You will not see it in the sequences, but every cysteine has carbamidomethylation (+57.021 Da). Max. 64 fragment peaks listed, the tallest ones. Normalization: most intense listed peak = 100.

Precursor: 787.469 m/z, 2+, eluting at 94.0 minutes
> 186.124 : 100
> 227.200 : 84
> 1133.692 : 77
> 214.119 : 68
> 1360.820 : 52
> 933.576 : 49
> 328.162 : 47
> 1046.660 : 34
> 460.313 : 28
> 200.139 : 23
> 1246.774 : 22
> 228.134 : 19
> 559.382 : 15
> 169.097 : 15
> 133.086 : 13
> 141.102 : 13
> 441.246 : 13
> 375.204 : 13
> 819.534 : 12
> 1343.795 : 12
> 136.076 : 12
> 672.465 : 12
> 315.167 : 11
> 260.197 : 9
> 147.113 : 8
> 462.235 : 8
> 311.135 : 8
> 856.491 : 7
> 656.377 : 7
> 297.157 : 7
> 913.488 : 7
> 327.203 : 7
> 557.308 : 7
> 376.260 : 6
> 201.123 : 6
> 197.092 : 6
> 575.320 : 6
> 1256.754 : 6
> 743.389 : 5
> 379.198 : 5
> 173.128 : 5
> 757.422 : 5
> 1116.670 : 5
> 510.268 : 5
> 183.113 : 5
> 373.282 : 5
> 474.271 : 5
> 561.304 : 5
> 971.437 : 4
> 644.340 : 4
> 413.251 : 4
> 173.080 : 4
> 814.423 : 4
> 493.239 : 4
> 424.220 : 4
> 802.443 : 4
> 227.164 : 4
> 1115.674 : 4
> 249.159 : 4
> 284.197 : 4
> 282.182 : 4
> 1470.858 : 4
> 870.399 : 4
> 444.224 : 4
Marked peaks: 147.11 = y1; 260.20 = y2; 373.28 = y3; 460.31 = y4; 559.38 = y5; 672.47 = y6; 819.53 = y7; 933.58 = y8; 1046.66 = y9; 1133.69 = y10; 1246.77 = y11; 1360.82 = y12; 214.12 = b2; 328.16 = b3; 441.25 = b4; 1115.67 = y10-H2O; 1116.67 = y10-NH3; 1343.80 = y12-NH3; 197.09 = b2-NH3; 311.14 = b3-NH3; 424.22 = b4-NH3; 510.27 = b5-H2O; 186.12 = a2; 413.25 = a4; 173.13 = int(LS-CO); 183.11 = int(LS-H2O); 200.14 = int(NL-CO); 201.12 = int(LS); 228.13 = int(NL); 297.16 = int(NLS-H2O); 315.17 = int(NLS); 327.20 = int(VNL); 375.20 = int(INF); 462.24 = int(SINF); 474.27 = int(NFLV)
Candidate: NVNLSINFLVSLLK (confidence 99%)
Formula: C73H124N18O20
Calculated monoisotopic mass: 1572.9239 Da
Matched intensity: 74%
From protein: Large ribosomal subunit protein uL1 (RpL10Ab, Q9VTP4)
Observed mass: 1572.923 Da
Cleavage: one end was not made by the enzyme
Stretches of unproven order: N1-V2

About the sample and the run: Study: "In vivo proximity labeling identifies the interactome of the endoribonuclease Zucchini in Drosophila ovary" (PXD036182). Species sampled: Drosophila melanogaster. Experimental condition: material: ovary; genotype: transgenic Zucchini-TurboID; treatment: bait: Zucchini-TurboID; extract: streptavidin-enriched biotinylated peptides. Peptides were produced with trypsin as the protease. MS/MS on Orbitrap Eclipse, fragmentation by HCD.